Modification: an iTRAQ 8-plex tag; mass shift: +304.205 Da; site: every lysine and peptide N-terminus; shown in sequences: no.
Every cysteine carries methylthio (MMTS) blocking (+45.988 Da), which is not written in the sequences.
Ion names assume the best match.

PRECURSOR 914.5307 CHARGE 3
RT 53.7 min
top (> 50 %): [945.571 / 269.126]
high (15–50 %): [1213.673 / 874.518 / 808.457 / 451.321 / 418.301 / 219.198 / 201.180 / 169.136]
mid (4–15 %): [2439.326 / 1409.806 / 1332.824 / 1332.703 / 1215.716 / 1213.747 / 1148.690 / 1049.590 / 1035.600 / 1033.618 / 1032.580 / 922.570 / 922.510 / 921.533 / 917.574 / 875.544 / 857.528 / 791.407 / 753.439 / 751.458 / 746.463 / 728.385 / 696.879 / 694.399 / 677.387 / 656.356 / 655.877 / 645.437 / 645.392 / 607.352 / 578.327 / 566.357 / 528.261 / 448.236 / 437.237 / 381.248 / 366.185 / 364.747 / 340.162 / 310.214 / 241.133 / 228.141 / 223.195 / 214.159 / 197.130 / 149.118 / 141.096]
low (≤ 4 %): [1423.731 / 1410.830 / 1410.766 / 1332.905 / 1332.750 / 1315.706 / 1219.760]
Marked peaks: 197.130 -> internal-PV, 269.126 -> internal-PGN, 310.214 -> internal-PVL, 340.162 -> internal-APGN, 381.248 -> internal-PVLA, 418.301 -> b1, 451.321 -> y1, 578.327 -> internal-PGNPVL, 677.387 -> y3-NH3, 694.399 -> y3, 746.463 -> b5, 791.407 -> y4-NH3, 808.457 -> y4, 874.518 -> b6, 917.574 -> a7, 921.533 -> y5, 945.571 -> b7, 1032.580 -> y6-NH3, 1049.590 -> y6, 1213.673 -> b10, 1409.806 -> b12
Rank 1: LGGLTQAPGNPVLAVQINQDK (0.99)
Mods: only the fixed ones
Elemental formula: C107[13C]14H205N33[15N]2O36
Calculated monoisotopic mass: 2740.5697 Da
Explained intensity: 56%
Backbone bonds with an ion: 11 of 20
Source protein: Splicing factor U2AF 65 kDa subunit (U2AF2, P26368)
Residues: 175-195
Taxon: Homo sapiens
Stretches of unproven order: G2-T5, P8-N10, P11-V12, L13-V15, Q19-D20

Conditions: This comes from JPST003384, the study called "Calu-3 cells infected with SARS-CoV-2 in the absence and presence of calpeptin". The material is from Homo sapiens. Recorded for this sample: strain: Calu-3; material: cells. Protease: trypsin. Data acquired on TripleTOF 5600.